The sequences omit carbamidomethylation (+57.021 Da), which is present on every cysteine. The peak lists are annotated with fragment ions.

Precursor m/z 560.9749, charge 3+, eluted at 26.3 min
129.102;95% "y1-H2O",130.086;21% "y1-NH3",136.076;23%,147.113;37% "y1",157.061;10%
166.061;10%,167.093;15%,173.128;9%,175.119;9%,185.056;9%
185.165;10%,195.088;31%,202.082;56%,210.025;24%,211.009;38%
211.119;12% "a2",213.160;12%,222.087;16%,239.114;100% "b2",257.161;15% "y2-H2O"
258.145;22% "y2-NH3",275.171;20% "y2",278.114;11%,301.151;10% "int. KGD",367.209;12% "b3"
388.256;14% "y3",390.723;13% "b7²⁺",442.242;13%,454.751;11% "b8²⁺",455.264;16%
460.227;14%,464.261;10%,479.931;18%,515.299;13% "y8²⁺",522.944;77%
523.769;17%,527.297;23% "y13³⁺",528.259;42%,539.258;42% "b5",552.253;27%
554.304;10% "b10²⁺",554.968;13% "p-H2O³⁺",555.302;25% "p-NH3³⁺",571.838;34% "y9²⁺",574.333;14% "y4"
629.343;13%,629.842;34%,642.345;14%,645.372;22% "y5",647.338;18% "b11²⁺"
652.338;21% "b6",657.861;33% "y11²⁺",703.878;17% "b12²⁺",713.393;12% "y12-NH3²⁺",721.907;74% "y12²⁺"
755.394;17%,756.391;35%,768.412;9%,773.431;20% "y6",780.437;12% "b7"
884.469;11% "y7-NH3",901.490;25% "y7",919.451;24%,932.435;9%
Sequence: THKGDIKQQAWIQK, very likely, 90%
Elemental formula: C75H121N23O21
Monoisotopic mass: 1679.9107 Da
Precursor error: -4.7 ppm
Intensity explained: 55%
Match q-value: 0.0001

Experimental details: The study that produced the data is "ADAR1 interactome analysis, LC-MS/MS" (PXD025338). The sample was sourced from Homo sapiens. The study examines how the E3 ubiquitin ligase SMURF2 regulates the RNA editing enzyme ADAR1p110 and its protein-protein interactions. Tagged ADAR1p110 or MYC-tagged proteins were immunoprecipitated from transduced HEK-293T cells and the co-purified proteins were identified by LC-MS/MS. Recorded for this sample: strain: HEK-293T; material: cells. Digestion: trypsin. The instrument in this experiment was Q Exactive; ions were fragmented by HCD.